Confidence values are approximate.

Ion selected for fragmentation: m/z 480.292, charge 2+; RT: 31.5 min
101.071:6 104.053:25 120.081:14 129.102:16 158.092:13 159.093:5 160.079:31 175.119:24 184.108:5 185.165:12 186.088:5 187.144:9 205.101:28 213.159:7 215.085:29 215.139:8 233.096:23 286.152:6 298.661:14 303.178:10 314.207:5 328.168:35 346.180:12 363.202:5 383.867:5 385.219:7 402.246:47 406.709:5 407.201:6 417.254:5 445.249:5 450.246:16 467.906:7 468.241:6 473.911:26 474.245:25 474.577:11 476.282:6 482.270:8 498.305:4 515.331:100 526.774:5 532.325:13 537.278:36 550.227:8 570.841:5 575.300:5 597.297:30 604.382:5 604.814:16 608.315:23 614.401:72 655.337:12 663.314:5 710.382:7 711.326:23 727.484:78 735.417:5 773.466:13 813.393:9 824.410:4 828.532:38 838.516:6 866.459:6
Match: MTLVLGGIR
Match confidence: near certain
Calculated monoisotopic mass: 958.5634 Da
Share of listed intensity explained: 55%
Cleavages seen: 6 of 8
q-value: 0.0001
Protein's organism: Akkermansia muciniphila
Measured neutral mass: 958.569 Da
Annotated peaks:
104.05	immonium M
158.09	y1-NH3
175.12	y1
185.17	internal LV-CO
187.14	internal TL-CO
205.10	a2
213.16	internal LV
215.09	b2-H2O
215.14	internal TL
233.10	b2
314.21	internal TLV
328.17	b3-H2O
346.18	b3
385.22	y4-NH3
402.25	y4
417.25	a4
445.25	b4
498.31	y5-NH3
515.33	y5
614.40	y6
727.48	y7
828.53	y8
Likely co-fragmented peptide: QTLRDLCASFQR (3+, m/z 479.91): y2 303.18, y3 450.25, y4 537.28, y5 608.32, y6 711.33, y7 824.41

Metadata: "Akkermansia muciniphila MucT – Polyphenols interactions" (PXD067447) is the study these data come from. Species sampled: Akkermansia muciniphila ATCC BAA-835. Experimental condition: strain: MucT (ATCC BAA-835); material: cells; medium: basal medium; treatment: vehicle control; time: 12 h. Cleaved with trypsin. The mass spectrometer used was Orbitrap Exploris 480, with HCD as the fragmentation method.